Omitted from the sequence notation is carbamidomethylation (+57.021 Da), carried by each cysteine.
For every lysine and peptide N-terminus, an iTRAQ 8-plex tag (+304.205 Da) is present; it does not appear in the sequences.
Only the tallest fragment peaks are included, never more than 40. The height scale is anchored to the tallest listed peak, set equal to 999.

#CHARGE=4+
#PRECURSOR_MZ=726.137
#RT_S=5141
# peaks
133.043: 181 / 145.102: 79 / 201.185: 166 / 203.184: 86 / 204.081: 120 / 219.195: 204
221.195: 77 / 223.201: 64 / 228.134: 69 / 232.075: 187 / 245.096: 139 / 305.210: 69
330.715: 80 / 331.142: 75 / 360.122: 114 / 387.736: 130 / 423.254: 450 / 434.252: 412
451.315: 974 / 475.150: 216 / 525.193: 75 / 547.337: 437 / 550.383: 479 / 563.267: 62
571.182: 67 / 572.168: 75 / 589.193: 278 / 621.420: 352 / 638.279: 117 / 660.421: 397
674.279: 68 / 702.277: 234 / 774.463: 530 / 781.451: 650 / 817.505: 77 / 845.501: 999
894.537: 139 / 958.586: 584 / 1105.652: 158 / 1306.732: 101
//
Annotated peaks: 451.315 (y1 +K), 550.383 (y2 +V), 621.420 (y3 +A), 781.451 (y4 +C), 894.537 (y5 +I), 434.252 (b1 +E), 547.337 (b2 +L), 660.421 (b3 +L), 774.463 (b4 +N), 845.501 (b5 +A), 958.586 (b6 +L), 1105.652 (b7 +F), 1306.732 (b9 +SN), 817.505 (a5), 204.081 (int CA-CO), 228.134 (int LN), 232.075 (int CA), 245.096 (int PM[Oxidation]), 331.142 (int CAV), 360.122 (int PM[Oxidation]D), 475.150 (int PM[Oxidation]DD), 589.193 (int PM[Oxidation]DDN), 702.277 (int PM[Oxidation]DDNL), 133.043 (imm(C(cam))), 305.210 (tag ion)
Top hit: ELLNALFSNPM[Oxidation]DDNLICAVK
How sure: 0.99
Chemical formula: C113[13C]14H209N31[15N]2O39S2
Share of listed intensity explained: 82%
Bonds covered: 13 of 19
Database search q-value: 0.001
From protein: Polyadenylate-binding protein-interacting protein 1 (Paip1, A0A0G2JVP5)
Residues the ladder does not order: S8-N9, P10-L15

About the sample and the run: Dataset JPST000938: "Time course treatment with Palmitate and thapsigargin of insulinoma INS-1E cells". The sample was obtained from Rattus rattus. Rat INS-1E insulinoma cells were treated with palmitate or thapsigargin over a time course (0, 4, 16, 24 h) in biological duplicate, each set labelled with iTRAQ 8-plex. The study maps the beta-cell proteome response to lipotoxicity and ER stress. Proteins were cut into peptides with trypsin. Run on LTQ Orbitrap Velos, fragmented with HCD.